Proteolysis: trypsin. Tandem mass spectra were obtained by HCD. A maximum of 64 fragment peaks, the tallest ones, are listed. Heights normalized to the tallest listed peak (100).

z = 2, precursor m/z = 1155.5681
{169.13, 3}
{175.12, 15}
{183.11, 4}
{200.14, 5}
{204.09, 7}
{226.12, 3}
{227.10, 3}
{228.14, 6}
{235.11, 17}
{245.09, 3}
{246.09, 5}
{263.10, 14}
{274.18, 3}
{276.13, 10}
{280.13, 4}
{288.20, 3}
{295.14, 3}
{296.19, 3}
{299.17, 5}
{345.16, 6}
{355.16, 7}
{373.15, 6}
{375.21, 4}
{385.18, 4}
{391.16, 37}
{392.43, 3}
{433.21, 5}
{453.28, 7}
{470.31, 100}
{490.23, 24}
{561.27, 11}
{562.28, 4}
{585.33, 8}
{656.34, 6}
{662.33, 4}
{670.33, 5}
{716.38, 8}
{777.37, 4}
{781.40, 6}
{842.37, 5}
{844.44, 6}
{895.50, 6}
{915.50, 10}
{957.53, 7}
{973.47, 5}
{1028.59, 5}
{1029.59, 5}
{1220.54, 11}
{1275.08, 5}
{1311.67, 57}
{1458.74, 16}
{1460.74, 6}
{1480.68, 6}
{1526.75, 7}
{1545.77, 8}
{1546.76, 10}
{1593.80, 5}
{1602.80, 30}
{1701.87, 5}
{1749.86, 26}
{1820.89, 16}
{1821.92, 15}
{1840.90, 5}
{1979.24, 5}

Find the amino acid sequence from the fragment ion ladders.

The precursor ion at m/z 1155.5681 carries charge 2+, so its neutral mass is 2309.122 Da.

y series, read from the C-terminus, beginning at water plus a proton (19.018):
y1 175.12: +156.10 = R
y2 274.18: +99.06 = V
y4 470.31: +196.13 = maybe P + V; order not shown
y5 585.33: +115.02 = D
y6 716.38: +131.05 = M
y7 844.44: +128.06 = Q
y8 957.53: +113.09 = L/I
y ion 1311.67: +354.14 = an open gap
y ion 1458.74: +147.07 = F
y ion 1545.77: +87.03 = S
y ion 1602.80: +57.03 = G
y ion 1749.86: +147.06 = F
y ion 1820.89: +71.03 = A
Step from the final y ion to the whole peptide (MH+): 489.24 = an open gap

b series, read from the N-terminus, starting from a proton (1.007):
b2 263.10: +262.09 = maybe D + F, or M + M; order not shown
b3 391.16: +128.06 = Q
b4 490.23: +99.07 = V
b5 561.27: +71.04 = A

That gives {262.09}QVAFGSF{354.14}LQMD{196.13}VR; these steps do not settle the rest. Mass does not tell L from I, so L stands for either.

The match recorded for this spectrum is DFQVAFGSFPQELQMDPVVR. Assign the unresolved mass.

DF weighs 262.095, for the gap of 262.09.
PQE weighs 354.154, for the gap of 354.14.
PV weighs 196.121, for the gap of 196.13.
The peptide's calculated mass is 2309.115 Da.

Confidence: 99%
What each peak is:
470.31	y4
1311.67	y11
391.16	b3
1602.80	y14
1749.86	y15
490.23	b4
235.11	a2
1820.89	y16
1458.74	y12
175.12	y1
263.10	b2
561.27	b5
276.13	FQ internal
1546.76	y13 isotope
1545.77	y13
585.33	y5
716.38	y6
957.53	y8
453.28	y4-NH3
355.16	PQE internal
844.44	y7
228.14	QV internal
373.15	b3-H2O
656.34	y11++
299.17	QVA internal
200.14	QV-CO internal
375.21	FQV internal
274.18	y2
296.19	PVV internal
245.09	b2-H2O
226.12	PQ internal